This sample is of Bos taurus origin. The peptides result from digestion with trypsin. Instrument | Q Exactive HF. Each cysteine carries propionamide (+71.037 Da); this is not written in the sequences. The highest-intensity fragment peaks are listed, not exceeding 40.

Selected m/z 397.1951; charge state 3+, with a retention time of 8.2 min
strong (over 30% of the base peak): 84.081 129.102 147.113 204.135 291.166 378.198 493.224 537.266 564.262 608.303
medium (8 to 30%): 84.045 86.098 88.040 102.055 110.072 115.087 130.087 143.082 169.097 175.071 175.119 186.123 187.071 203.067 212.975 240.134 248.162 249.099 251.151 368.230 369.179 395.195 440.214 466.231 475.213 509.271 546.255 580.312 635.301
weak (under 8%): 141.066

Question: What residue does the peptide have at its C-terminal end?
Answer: Lysine, symbol K.

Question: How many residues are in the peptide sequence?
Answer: Length: 12 residues.

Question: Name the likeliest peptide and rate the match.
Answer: EEKPAAADSSGK [very high]

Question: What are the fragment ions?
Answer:
mz,ion
147.113,y1
204.135,y2
291.166,y3
378.198,y4
493.224,y5
564.262,y6
635.301,y7
129.102,y1-H2O
130.087,y1-NH3
186.123,y2-H2O
475.213,y5-H2O
546.255,y6-H2O
369.179,b3-H2O
466.231,b4-H2O
537.266,b5-H2O
608.303,b6-H2O
102.055,a1
115.087,int AA-CO
143.082,int AA
169.097,int PA
175.071,int SS
187.071,int AD
203.067,int DS
240.134,int PAA
368.230,int KPAA
84.045,E-H2O immonium
84.081,K-NH3 immonium
88.040,D immonium

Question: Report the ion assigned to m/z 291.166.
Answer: The peak at m/z 291.166 is assigned to y3, which represents the last 3 residues (SGK), charge 1+.

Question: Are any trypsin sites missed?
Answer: Count: 0.